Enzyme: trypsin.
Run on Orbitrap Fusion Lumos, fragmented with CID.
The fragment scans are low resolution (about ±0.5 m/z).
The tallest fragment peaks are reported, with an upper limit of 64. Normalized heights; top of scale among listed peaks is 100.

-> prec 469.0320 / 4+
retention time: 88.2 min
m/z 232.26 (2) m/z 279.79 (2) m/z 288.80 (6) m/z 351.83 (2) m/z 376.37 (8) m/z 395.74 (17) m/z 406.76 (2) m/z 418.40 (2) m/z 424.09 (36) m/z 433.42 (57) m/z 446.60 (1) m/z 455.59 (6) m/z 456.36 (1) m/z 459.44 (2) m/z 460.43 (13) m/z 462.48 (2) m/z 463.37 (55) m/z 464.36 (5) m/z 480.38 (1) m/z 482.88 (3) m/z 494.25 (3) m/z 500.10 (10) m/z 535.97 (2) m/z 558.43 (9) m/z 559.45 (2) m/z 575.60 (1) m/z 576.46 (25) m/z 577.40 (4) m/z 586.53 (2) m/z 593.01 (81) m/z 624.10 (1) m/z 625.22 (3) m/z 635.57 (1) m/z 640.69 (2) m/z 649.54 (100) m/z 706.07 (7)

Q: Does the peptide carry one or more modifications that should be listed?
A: The answer is yes: a TMT 6/10/11-plex tag on the N-terminus and a TMT 6/10/11-plex tag on K12.

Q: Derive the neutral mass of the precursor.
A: 1872.099 Da = 4 × (m/z − 1.00728).

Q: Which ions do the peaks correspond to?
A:
232.26 y2(2+)
288.80 y3(2+)
376.37 y1
395.74 b8(3+)
463.37 y2
464.36 y2 isotope
500.10 b11(3+)
558.43 y3-H2O
576.46 y3
593.01 b8(2+)
706.07 b10(2+)

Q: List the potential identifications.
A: [+229.1629]-LHPHELNNLLSK[+229.1629] - 0.99

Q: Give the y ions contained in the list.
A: y1, y2 and y3.

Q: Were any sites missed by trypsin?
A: No.